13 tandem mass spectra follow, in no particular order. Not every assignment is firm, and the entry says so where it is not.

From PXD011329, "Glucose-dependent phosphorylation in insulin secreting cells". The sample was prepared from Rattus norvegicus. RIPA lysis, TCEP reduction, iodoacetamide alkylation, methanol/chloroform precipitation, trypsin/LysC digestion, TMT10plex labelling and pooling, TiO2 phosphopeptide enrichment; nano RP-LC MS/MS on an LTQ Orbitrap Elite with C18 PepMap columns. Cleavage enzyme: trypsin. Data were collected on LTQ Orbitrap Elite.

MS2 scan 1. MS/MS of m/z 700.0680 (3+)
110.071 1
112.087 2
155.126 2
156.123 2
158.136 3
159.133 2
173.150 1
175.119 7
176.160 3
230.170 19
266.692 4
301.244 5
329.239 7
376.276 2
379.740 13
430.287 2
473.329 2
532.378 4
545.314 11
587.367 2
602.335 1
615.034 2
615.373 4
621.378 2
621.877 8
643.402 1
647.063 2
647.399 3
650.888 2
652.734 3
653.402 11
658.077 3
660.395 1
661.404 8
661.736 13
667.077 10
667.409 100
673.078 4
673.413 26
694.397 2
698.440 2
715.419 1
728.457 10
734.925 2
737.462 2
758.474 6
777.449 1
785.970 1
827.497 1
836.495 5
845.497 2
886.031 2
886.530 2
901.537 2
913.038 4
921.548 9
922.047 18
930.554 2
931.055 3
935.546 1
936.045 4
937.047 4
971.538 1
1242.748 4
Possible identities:
- [+229.1629]-VTDGITK[+229.1629]S[+79.9663]PEK[+229.1629]R: 98%
Intensity explained: 56%
Bonds covered: 9 of 11
Organism: Rattus norvegicus
Measured neutral mass: 2097.182 Da
What each peak is: 112.087 -> Imm-R-NH3 | 175.119 -> y1 | 230.170 -> whole tag | 266.692 -> y2^2 | 301.244 -> a1 | 329.239 -> b1 | 379.740 -> y4^2 | 430.287 -> b2 | 532.378 -> y2 | 545.314 -> b3 | 587.367 -> b7^2 | 602.335 -> b4 | 621.877 -> b8-H3PO4^2 | 667.409 -> p-H3PO4^3 | 694.397 -> p-NH3^3 | 715.419 -> b5 | 728.457 -> y9-H3PO4^2 | 734.925 -> b10-H3PO4^2 | 758.474 -> y4 | 777.449 -> y9^2 | 785.970 -> y10-H3PO4^2 | 827.497 -> y5-H3PO4 | 836.495 -> y11-H3PO4^2 | 1242.748 -> b8-H3PO4

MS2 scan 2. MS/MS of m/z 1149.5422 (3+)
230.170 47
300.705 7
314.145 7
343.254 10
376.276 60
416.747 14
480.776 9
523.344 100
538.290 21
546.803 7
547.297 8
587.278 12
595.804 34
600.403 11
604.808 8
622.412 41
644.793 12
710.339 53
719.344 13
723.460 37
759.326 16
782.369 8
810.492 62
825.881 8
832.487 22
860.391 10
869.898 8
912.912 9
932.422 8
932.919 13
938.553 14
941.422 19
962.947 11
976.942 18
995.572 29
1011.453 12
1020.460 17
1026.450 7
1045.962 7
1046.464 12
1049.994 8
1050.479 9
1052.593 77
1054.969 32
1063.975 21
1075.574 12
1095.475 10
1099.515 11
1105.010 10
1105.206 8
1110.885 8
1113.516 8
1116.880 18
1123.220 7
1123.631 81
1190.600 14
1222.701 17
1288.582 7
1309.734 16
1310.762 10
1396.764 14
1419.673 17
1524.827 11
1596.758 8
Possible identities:
- [+229.1629]-LTRYS[+79.9663]QDDNDGSSSSGASSVAGGQSTVFK[+229.1629]: 98%
Intensity explained: 80%
Bonds covered: 18 of 28
Measured neutral mass: 3445.605 Da
What each peak is: 230.170 -> whole tag | 300.705 -> b3^2 | 314.145 -> int. AGGQ | 343.254 -> b1 | 376.276 -> y1 | 416.747 -> b5-H3PO4^2 | 480.776 -> b6-H3PO4^2 | 523.344 -> y2 | 538.290 -> b7-H3PO4^2 | 587.278 -> b7^2 | 595.804 -> b8-H3PO4^2 | 600.403 -> b3 | 622.412 -> y3 | 644.793 -> b8^2 | 710.339 -> b10-H3PO4^2 | 723.460 -> y4 | 759.326 -> b10^2 | 782.369 -> b12-H3PO4^2 | 810.492 -> y5 | 825.881 -> b13-H3PO4^2 | 832.487 -> b5-H3PO4 | 912.912 -> b15-H3PO4^2 | 938.553 -> y6 | 941.422 -> b16-H3PO4^2 | 976.942 -> b17-H3PO4^2 | 995.572 -> y7 | 1020.460 -> b18-H3PO4^2 | 1052.593 -> y8 | 1063.975 -> b19-H3PO4^2 | 1075.574 -> b7-H3PO4 | 1113.516 -> b20-H3PO4^2 | 1116.880 -> p-H3PO4^3 | 1123.631 -> y9 | 1190.600 -> b8-H3PO4 | 1222.701 -> y10 | 1288.582 -> b8 | 1309.734 -> y11 | 1396.764 -> y12 | 1419.673 -> b10-H3PO4 | 1524.827 -> y14

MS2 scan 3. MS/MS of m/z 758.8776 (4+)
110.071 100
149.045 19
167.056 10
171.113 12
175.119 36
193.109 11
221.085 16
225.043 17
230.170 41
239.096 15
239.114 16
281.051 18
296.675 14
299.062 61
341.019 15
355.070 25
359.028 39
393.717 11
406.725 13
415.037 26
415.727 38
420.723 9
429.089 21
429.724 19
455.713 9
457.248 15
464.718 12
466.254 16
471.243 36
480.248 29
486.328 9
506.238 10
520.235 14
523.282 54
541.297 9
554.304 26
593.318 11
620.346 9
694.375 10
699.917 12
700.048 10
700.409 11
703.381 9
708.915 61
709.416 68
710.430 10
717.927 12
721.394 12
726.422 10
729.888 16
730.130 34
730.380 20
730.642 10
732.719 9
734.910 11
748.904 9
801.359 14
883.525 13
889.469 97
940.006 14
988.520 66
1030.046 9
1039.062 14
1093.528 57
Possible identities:
- [+229.1629]-SHS[+79.9663]PTHTPTPETK[+229.1629]PPTEDELHR: 40%
- [+229.1629]-S[+79.9663]HSPTHTPTPETK[+229.1629]PPTEDELHR: 40%
- [+229.1629]-SHSPT[+79.9663]HTPTPETK[+229.1629]PPTEDELHR: 10%
- another sequence or form: 10%
Same sequence; the site is what is uncertain.
Organism: Rattus norvegicus
Measured neutral mass: 3031.481 Da
What each peak is (top candidate): 110.071 -> Imm-H | 175.119 -> y1 | 230.170 -> whole tag | 429.724 -> b6-H3PO4^2 | 480.248 -> b7-H3PO4^2 | 520.235 -> b7-H2O^2 | 523.282 -> b3-H3PO4 | 554.304 -> y4 | 593.318 -> y13^3 | 721.394 -> b5-H3PO4 | 801.359 -> b5-H2O | 889.469 -> y13^2 | 988.520 -> y15^2 | 1030.046 -> y16-H2O^2 | 1093.528 -> y9

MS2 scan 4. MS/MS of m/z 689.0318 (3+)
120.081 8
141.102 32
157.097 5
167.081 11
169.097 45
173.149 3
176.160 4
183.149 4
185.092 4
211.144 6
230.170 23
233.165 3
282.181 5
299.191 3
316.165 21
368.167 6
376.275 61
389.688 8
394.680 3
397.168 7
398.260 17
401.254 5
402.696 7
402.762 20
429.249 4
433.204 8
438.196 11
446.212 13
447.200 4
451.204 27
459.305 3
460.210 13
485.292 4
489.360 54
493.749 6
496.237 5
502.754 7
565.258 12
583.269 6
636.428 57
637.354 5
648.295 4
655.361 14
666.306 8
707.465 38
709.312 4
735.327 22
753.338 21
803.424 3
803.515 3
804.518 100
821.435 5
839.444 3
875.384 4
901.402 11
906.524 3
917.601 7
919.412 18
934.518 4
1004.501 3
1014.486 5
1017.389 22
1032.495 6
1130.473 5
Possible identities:
- [+229.1629]-S[+79.9663]VSTS[+79.9663]PSILPAFLK[+229.1629]: 75%
- [+229.1629]-S[+79.9663]VST[+79.9663]SPSILPAFLK[+229.1629]: 20%
Same sequence; the site is what is uncertain.
Organism: Rattus norvegicus
Measured neutral mass: 2064.074 Da
What each peak is (top candidate): 120.081 -> Imm-F | 141.102 -> int. PA-CO | 157.097 -> int. PS-CO | 167.081 -> int. PS-H2O | 169.097 -> int. PA | 183.149 -> int. LP-CO | 185.092 -> int. PS | 211.144 -> int. LP | 230.170 -> whole tag | 282.181 -> int. LPA | 316.165 -> int. PAF | 376.275 -> y1 | 397.168 -> b1 | 398.260 -> b2-H3PO4 | 402.762 -> y5^2 | 429.249 -> int. LPAF | 459.305 -> y6^2 | 485.292 -> b3-H3PO4 | 489.360 -> y2 | 496.237 -> b2 | 565.258 -> b3-H2O | 583.269 -> b3 | 636.428 -> y3 | 666.306 -> b4-H2O | 707.465 -> y4 | 753.338 -> b5-H3PO4 | 804.518 -> y5 | 917.601 -> y6 | 1017.389 -> b7-H2O | 1130.473 -> b8-H2O

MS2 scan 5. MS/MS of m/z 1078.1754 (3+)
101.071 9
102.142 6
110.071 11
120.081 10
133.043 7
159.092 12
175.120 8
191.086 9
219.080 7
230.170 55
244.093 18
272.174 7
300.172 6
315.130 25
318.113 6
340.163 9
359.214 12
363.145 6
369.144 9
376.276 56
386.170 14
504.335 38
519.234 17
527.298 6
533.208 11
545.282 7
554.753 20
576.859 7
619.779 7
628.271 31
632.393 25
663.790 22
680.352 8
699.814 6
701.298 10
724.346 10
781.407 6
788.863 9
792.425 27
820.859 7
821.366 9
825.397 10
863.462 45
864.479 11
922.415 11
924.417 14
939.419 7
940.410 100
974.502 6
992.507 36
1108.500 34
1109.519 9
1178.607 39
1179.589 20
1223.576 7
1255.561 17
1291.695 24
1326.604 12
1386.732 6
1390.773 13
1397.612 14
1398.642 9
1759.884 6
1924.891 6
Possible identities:
- [+229.1629]-EEGYTDP[+15.9949]AM[+15.9949]AAQDAMVLWEAC[+57.0215]QQK[+229.1629]: 90%
Intensity explained: 43%
Bonds covered: 11 of 23
Measured neutral mass: 3231.504 Da
What each peak is: 101.071 -> Imm-Q | 133.043 -> Imm-C(cam) | 159.092 -> Imm-W | 230.170 -> whole tag | 315.130 -> int. AQD | 318.113 -> int. DAM | 359.214 -> b1 | 376.276 -> y1 | 386.170 -> int. AAQD | 504.335 -> y2 | 545.282 -> b3 | 632.393 -> y3 | 792.425 -> y4 | 863.462 -> y5 | 924.417 -> b6 | 974.502 -> y6-H2O | 992.507 -> y6 | 1108.500 -> b8 | 1397.612 -> b11

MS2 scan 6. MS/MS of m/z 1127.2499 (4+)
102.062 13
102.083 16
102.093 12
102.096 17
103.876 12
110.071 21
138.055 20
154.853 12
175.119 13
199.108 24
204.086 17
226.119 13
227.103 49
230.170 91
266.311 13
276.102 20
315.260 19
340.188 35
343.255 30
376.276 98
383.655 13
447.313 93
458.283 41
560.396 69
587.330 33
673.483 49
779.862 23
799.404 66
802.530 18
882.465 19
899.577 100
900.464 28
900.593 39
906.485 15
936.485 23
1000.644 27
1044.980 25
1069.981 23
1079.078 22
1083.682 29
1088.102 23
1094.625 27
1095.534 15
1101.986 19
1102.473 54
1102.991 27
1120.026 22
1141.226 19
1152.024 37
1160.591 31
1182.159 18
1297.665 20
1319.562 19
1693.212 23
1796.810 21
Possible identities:
- [+229.1629]-IDEPDTPYHNM[+15.9949]IGDDEDVC[+57.0215]SDS[+79.9663]EGNEVM[+15.9949]TPEILAK[+229.1629]: 40%
- [+229.1629]-IDEPDTPYHNM[+15.9949]IGDDEDVC[+57.0215]S[+79.9663]DSEGNEVM[+15.9949]TPEILAK[+229.1629]: 30%
- [+229.1629]-IDEPDTPYHNM[+15.9949]IGDDEDVC[+57.0215]SDSEGNEVM[+15.9949]T[+79.9663]PEILAK[+229.1629]: 20%
Same sequence; the site is what is uncertain.
Organism: Rattus norvegicus
Measured neutral mass: 4504.970 Da
What each peak is (top candidate): 110.071 -> Imm-H | 199.108 -> int. TP | 227.103 -> int. EP | 230.170 -> whole tag | 315.260 -> a1 | 340.188 -> int. PEI | 343.255 -> b1 | 376.276 -> y1 | 447.313 -> y2 | 458.283 -> b2 | 560.396 -> y3 | 587.330 -> b3 | 673.483 -> y4 | 779.862 -> b11^2 | 799.404 -> b5 | 802.530 -> y5 | 899.577 -> y6 | 900.464 -> b6 | 1000.644 -> y7 | 1101.986 -> b17^2 | 1102.991 -> y17^2

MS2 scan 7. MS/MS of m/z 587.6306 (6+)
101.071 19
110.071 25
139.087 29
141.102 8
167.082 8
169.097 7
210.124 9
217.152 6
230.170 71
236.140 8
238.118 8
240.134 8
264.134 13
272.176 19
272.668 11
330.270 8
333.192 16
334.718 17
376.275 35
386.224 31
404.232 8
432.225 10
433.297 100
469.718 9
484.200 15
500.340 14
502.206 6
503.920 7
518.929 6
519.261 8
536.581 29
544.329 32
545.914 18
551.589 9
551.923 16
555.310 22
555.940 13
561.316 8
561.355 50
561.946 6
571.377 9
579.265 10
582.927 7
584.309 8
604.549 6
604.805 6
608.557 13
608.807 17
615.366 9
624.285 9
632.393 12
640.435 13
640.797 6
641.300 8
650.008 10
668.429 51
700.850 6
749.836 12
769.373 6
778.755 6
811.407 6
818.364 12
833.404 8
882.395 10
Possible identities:
- [+229.1629]-SS[+79.9663]PSNRPPDGHGHQPAAAK[+229.1629]PPS[+79.9663]PAQGK[+229.1629]: 70%
- [+229.1629]-S[+79.9663]SPSNRPPDGHGHQPAAAK[+229.1629]PPS[+79.9663]PAQGK[+229.1629]: 15%
- [+229.1629]-SSPS[+79.9663]NRPPDGHGHQPAAAK[+229.1629]PPS[+79.9663]PAQGK[+229.1629]: 5%
Same sequence; the site is what is uncertain.
Organism: Rattus norvegicus
Measured neutral mass: 3519.740 Da
What each peak is (top candidate): 101.071 -> Imm-Q | 110.071 -> Imm-H | 141.102 -> int. PA-CO | 169.097 -> int. PA | 217.152 -> y2^2 | 230.170 -> whole tag | 240.134 -> int. PAA | 272.668 -> y3-NH3^2 | 376.275 -> y1 | 386.224 -> b2-H3PO4 | 433.297 -> y2 | 469.718 -> b6^2 | 484.200 -> b2 | 500.340 -> int. AAK[+229.1629] | 544.329 -> y3-NH3 | 545.914 -> b13^3 | 561.355 -> y3 | 571.377 -> int. AAAK[+229.1629] | 615.366 -> y4-NH3 | 624.285 -> b9^2 | 632.393 -> y4 | 668.429 -> int. PAAAK[+229.1629] | 700.850 -> b12-H3PO4^2 | 749.836 -> b12^2 | 769.373 -> b13-H3PO4^2 | 818.364 -> b13^2 | 833.404 -> b14-H3PO4^2 | 882.395 -> b14^2

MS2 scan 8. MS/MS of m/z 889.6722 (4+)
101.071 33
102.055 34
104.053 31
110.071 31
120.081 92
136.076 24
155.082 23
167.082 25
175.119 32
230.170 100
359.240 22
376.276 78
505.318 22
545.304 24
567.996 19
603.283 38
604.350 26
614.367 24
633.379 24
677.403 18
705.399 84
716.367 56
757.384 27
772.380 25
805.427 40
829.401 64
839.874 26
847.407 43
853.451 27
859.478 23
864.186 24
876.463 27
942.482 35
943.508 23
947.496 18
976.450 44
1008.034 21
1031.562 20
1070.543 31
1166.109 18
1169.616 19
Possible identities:
- [+229.1629]-LSSSTPGATVS[+79.9663]PSS[+79.9663]SDAEYDK[+229.1629]LPDADLAR: 25%
- [+229.1629]-LSSSTPGATVS[+79.9663]PS[+79.9663]SSDAEYDK[+229.1629]LPDADLAR: 20%
- [+229.1629]-LSSSTPGATVS[+79.9663]PSSS[+79.9663]DAEYDK[+229.1629]LPDADLAR: 20%
- [+229.1629]-LSSSTPGATVSPS[+79.9663]S[+79.9663]SDAEYDK[+229.1629]LPDADLAR: 5%
- another sequence or form: 30%
Same sequence; the site is what is uncertain.
Measured neutral mass: 3554.660 Da
What each peak is (top candidate): 102.055 -> Imm-E | 136.076 -> Imm-Y | 175.119 -> y1 | 230.170 -> whole tag | 359.240 -> y3 | 545.304 -> y5 | 604.350 -> b4 | 614.367 -> y9^2 | 677.403 -> a5 | 705.399 -> b5 | 757.384 -> y7 | 853.451 -> y13^2 | 859.478 -> b7 | 1031.562 -> b9

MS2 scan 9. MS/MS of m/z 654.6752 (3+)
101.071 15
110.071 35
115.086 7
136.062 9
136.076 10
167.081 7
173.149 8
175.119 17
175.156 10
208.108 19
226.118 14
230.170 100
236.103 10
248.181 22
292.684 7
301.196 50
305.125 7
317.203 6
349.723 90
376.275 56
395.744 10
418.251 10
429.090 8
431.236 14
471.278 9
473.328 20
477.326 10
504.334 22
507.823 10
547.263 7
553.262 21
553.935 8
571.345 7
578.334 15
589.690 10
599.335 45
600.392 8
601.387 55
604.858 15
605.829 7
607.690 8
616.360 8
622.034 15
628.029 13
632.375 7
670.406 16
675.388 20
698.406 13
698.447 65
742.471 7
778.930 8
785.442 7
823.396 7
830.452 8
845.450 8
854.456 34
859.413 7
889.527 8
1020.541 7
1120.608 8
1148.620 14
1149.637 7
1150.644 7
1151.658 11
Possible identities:
- [+229.1629]-GPSQVSS[+79.9663]PSQPPQK[+229.1629]: 90%
- [+229.1629]-GPSQVSSPS[+79.9663]QPPQK[+229.1629]: 5%
Same sequence; the site is what is uncertain.
Intensity explained: 53%
Bonds covered: 8 of 13
Organism: Rattus norvegicus
Measured neutral mass: 1961.004 Da
What each peak is (top candidate): 101.071 -> Imm-Q | 226.118 -> int. QP | 230.170 -> whole tag | 292.684 -> y3-NH3^2 | 301.196 -> y3^2 | 349.723 -> y4^2 | 376.275 -> y1 | 471.278 -> b3 | 504.334 -> y2 | 599.335 -> b4 | 601.387 -> y3 | 670.406 -> a5 | 698.406 -> b5 | 698.447 -> y4 | 785.442 -> b6 | 854.456 -> b7-H3PO4

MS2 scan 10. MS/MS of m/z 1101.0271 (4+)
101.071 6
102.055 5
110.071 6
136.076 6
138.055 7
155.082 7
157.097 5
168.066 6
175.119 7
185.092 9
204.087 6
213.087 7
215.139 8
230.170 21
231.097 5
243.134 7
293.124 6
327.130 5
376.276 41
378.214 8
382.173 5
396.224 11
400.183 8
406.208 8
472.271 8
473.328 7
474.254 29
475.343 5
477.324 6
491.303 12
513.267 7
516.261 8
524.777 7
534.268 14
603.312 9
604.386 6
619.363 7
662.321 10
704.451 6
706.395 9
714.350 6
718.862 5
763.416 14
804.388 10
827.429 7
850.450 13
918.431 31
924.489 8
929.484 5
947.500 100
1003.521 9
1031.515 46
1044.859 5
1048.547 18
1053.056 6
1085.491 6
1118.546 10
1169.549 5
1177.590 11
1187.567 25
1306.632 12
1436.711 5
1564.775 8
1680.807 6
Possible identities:
- [+229.1629]-NQMGGSNISS[+79.9663]PGLQPSSQLSNLGSTETLEETPSGSQDK[+229.1629]: 60%
- [+229.1629]-NQMGGSNISSPGLQPS[+79.9663]SQLSNLGSTETLEETPSGSQDK[+229.1629]: 5%
- [+229.1629]-NQMGGSNISSPGLQPSS[+79.9663]QLSNLGSTETLEETPSGSQDK[+229.1629]: 5%
- [+229.1629]-NQMGGSNISSPGLQPSSQLS[+79.9663]NLGSTETLEETPSGSQDK[+229.1629]: 5%
- another sequence or form: 25%
Same sequence; the site is what is uncertain.
Measured neutral mass: 4400.079 Da
What each peak is (top candidate): 101.071 -> Imm-Q | 102.055 -> Imm-E | 155.082 -> int. PG | 157.097 -> int. PS-CO | 185.092 -> int. PS | 213.087 -> int. TE-H2O | 215.139 -> int. TL | 230.170 -> whole tag | 231.097 -> int. TE | 243.134 -> int. LE | 376.276 -> y1 | 396.224 -> int. PGLQ | 400.183 -> int. QPSS | 472.271 -> b2 | 474.254 -> y7^2 | 491.303 -> y2 | 513.267 -> int. PSSQL | 516.261 -> y8-NH3^2 | 524.777 -> y8^2 | 603.312 -> b3 | 619.363 -> y3 | 706.395 -> y4 | 763.416 -> y5 | 804.388 -> b6 | 850.450 -> y6 | 918.431 -> b7 | 929.484 -> y7-H2O | 947.500 -> y7 | 1003.521 -> a8 | 1031.515 -> b8 | 1048.547 -> y8 | 1118.546 -> b9 | 1177.590 -> y9 | 1187.567 -> b10-H3PO4 | 1306.632 -> y10

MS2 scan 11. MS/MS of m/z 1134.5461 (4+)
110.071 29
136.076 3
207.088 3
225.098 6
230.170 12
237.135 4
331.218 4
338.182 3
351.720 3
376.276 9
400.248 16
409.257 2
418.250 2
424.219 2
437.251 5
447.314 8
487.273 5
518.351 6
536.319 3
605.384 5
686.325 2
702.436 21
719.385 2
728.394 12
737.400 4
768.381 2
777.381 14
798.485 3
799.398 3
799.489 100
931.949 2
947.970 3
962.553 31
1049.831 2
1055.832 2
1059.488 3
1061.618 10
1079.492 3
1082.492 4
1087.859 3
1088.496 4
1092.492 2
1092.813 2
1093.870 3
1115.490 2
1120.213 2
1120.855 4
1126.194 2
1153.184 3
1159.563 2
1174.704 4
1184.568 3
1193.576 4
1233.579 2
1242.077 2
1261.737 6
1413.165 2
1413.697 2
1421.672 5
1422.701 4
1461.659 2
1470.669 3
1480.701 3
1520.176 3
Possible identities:
- [+229.1629]-TSS[+79.9663]NASTISGRLS[+79.9663]PIMTEQDDLGDGDVHSLVYPPSAAK[+229.1629]: 65%
- [+229.1629]-TSSNAS[+79.9663]TISGRLS[+79.9663]PIMTEQDDLGDGDVHSLVYPPSAAK[+229.1629]: 20%
- another sequence or form: 15%
Same sequence; the site is what is uncertain.
Measured neutral mass: 4534.155 Da
What each peak is (top candidate): 110.071 -> Imm-H | 136.076 -> Imm-Y | 207.088 -> int. HS-H2O | 225.098 -> int. HS | 230.170 -> whole tag | 237.135 -> int. VH | 331.218 -> b1 | 338.182 -> int. HSL | 351.720 -> y5^2 | 376.276 -> y1 | 400.248 -> y6^2 | 418.250 -> b2 | 424.219 -> int. PPSAA | 437.251 -> int. VHSL | 447.314 -> y2 | 487.273 -> b3-H3PO4 | 518.351 -> y3 | 605.384 -> y4 | 686.325 -> b11^2 | 702.436 -> y5 | 777.381 -> b13-H3PO4^2 | 799.489 -> y6 | 947.970 -> b16-H3PO4^2 | 962.553 -> y7 | 1061.618 -> y8 | 1174.704 -> y9 | 1184.568 -> b20-H3PO4^2 | 1242.077 -> b21-H3PO4^2 | 1261.737 -> y10 | 1470.669 -> b26-H3PO4^2

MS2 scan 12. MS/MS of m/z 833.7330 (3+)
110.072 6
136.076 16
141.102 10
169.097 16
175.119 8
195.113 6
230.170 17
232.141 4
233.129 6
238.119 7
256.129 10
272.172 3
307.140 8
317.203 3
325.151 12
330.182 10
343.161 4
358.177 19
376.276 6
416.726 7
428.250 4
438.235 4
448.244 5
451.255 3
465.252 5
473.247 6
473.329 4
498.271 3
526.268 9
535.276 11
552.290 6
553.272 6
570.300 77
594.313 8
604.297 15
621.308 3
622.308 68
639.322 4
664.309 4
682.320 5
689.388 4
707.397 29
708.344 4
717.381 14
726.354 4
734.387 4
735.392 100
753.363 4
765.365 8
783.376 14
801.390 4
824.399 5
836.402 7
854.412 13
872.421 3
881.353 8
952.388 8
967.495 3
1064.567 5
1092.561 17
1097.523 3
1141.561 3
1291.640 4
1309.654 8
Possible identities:
- [+229.1629]-SMSSIPPYPASSLAGSS[+79.9663]PPGSGR: 95%
Intensity explained: 80%
Bonds covered: 12 of 22
Measured neutral mass: 2498.177 Da
What each peak is: 136.076 -> Imm-Y | 141.102 -> int. PA-CO | 169.097 -> int. PA | 175.119 -> y1 | 195.113 -> int. PP | 230.170 -> whole tag | 232.141 -> y2 | 238.119 -> int. PAS-H2O | 256.129 -> int. PAS | 317.203 -> b1 | 343.161 -> int. PASS | 358.177 -> int. PPY | 448.244 -> b2 | 473.247 -> y5 | 526.268 -> int. PPYPA | 535.276 -> b3 | 552.290 -> y6-H2O | 553.272 -> y6-NH3 | 570.300 -> y6 | 594.313 -> a4 | 604.297 -> b4-H2O | 622.308 -> b4 | 639.322 -> y7-H3PO4 | 707.397 -> a5 | 717.381 -> b5-H2O | 726.354 -> y8-H3PO4 | 735.392 -> b5 | 783.376 -> y9-H3PO4 | 854.412 -> y10-H3PO4 | 881.353 -> y9 | 952.388 -> y10 | 967.495 -> y11-H3PO4 | 1064.567 -> a8 | 1092.561 -> b8 | 1141.561 -> y13-H3PO4 | 1309.654 -> y15-H3PO4

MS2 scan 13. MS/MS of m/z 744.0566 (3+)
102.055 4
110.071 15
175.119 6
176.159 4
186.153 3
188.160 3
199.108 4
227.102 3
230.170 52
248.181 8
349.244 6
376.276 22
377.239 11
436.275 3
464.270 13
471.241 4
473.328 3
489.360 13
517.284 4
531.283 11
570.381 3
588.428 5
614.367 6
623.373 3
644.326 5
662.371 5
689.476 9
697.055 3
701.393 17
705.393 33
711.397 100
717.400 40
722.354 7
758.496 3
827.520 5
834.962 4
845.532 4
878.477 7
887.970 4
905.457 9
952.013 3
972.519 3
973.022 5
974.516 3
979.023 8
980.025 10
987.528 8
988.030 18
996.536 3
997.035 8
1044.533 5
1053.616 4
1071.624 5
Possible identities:
- [+229.1629]-FSPTQDRPESS[+79.9663]TVLK[+229.1629]: 70%
- [+229.1629]-FSPTQDRPES[+79.9663]STVLK[+229.1629]: 30%
Same sequence; the site is what is uncertain.
Organism: Rattus norvegicus
Measured neutral mass: 2229.148 Da
What each peak is (top candidate): 102.055 -> Imm-E | 199.108 -> int. PT | 227.102 -> int. PE | 230.170 -> whole tag | 349.244 -> a1 | 376.276 -> y1 | 377.239 -> b1 | 436.275 -> a2 | 464.270 -> b2 | 489.360 -> y2 | 531.283 -> b7^2 | 588.428 -> y3 | 614.367 -> y9-H3PO4^2 | 644.326 -> b9^2 | 662.371 -> b4 | 689.476 -> y4 | 711.397 -> p-H3PO4^3 | 722.354 -> b11-H3PO4^2 | 758.496 -> y5-H3PO4 | 834.962 -> y13-H3PO4^2 | 845.532 -> y6-H3PO4 | 878.477 -> y14-H3PO4^2 | 905.457 -> b6 | 1044.533 -> b7-NH3 | 1071.624 -> y8-H3PO4